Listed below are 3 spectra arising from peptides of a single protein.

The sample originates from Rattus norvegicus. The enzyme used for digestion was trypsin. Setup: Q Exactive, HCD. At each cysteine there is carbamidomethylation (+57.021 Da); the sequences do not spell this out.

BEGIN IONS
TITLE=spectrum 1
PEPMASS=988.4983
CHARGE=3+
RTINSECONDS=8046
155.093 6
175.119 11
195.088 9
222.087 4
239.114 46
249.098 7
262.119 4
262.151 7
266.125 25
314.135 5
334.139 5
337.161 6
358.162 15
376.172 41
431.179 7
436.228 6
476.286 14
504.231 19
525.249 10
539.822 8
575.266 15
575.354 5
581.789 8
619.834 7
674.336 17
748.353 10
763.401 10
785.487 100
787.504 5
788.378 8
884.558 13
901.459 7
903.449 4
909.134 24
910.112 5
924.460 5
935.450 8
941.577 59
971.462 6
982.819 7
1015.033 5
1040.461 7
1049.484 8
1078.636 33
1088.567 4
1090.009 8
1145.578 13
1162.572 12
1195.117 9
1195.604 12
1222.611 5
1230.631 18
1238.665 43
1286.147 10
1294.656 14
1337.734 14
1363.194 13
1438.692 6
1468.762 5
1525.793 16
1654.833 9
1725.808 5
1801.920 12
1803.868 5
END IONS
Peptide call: THHQAVNFNIFEGMVCHGVPLVTISR [very high]
Matched peaks:
175.12: y1
195.09: internal-HG
239.11: b2
262.12: internal-NF
262.15: y2
266.13: internal-HQ
334.14: internal-FEG
337.16: internal-HQA
358.16: b3-18
376.17: b3
436.23: internal-HQAV
476.29: y4
504.23: b4
525.25: b9(2+)
539.82: y10(2+)
575.27: b5
575.35: y5
581.79: b10(2+)
619.83: y11(2+)
674.34: b6
748.35: b13(2+)
763.40: y14(2+)
785.49: y7
788.38: b7
884.56: y8
901.46: y16(2+)
909.13: y24(3+)
935.45: b8
941.58: y9
982.82: p-17(3+)
1015.03: y18(2+)
1040.46: b18(2+)
1049.48: b9
1078.64: y10
1088.57: y19(2+)
1090.01: b19(2+)
1145.58: y20(2+)
1162.57: b10
1195.12: y21(2+)
1230.63: y22(2+)
1238.67: y11
1294.66: y23(2+)
1337.73: y12
1363.19: y24(2+)
1438.69: b12
1468.76: y13
1525.79: y14
1654.83: y15
1725.81: b15
1801.92: y16

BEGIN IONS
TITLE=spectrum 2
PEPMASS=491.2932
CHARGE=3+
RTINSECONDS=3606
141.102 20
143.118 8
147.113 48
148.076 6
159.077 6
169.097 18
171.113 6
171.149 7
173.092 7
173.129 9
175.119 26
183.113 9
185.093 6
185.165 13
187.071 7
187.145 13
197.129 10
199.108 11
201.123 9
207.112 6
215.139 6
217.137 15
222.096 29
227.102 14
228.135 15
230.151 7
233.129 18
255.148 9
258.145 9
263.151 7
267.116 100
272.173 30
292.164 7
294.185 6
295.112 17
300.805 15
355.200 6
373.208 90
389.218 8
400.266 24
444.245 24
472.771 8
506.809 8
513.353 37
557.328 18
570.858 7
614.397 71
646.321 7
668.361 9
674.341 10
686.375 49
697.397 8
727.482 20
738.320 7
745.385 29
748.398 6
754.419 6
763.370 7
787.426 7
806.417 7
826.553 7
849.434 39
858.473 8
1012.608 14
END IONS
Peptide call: APYKGEVITLKPR [very high]
Matched peaks:
141.10: a2
169.10: b2
175.12: y1
255.15: y2-17
272.17: y2
389.22: internal-PYK
400.27: y3
506.81: y9(2+)
513.35: y4
570.86: y10(2+)
614.40: y5
646.32: b6
727.48: y6
745.39: b7
826.55: y7
858.47: b8
1012.61: y9
Likely co-fragmented peptide: MYELAPEK, 2+, precursor 490.74. Ions: y1 147.11, b2 295.11, y3 373.21, y4 444.25, y5 557.33, y6 686.38, y7 849.43

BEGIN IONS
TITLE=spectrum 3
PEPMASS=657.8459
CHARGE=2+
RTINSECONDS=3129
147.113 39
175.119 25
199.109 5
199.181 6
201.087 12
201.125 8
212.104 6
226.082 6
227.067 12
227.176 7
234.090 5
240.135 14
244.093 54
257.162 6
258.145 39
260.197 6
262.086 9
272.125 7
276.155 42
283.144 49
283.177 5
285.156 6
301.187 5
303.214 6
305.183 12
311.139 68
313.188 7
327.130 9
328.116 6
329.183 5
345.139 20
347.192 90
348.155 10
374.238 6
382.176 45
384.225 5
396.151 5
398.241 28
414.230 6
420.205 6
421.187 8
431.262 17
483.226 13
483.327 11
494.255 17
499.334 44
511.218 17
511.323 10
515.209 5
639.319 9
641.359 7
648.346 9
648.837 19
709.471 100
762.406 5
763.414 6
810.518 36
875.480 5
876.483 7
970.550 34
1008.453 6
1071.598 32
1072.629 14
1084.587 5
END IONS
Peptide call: DQTCTPIPVKR [very high]
Matched peaks:
175.12: y1
226.08: b2-18
227.07: b2-17
244.09: b2
303.21: y2
327.13: b3-18
328.12: b3-17
345.14: b3
499.33: y4
648.84: p-18(2+)
709.47: y6
810.52: y7
970.55: y8
1071.60: y9

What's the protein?
Dihydropyrimidinase (Dpys, Q63150).

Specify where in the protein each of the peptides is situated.
THHQAVNFNIFEGMVCHGVPLVTISR (418-443), DQTCTPIPVKR (480-490), APYKGEVITLKPR (491-503).

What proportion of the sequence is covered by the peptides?
10% (50 of 519 residues).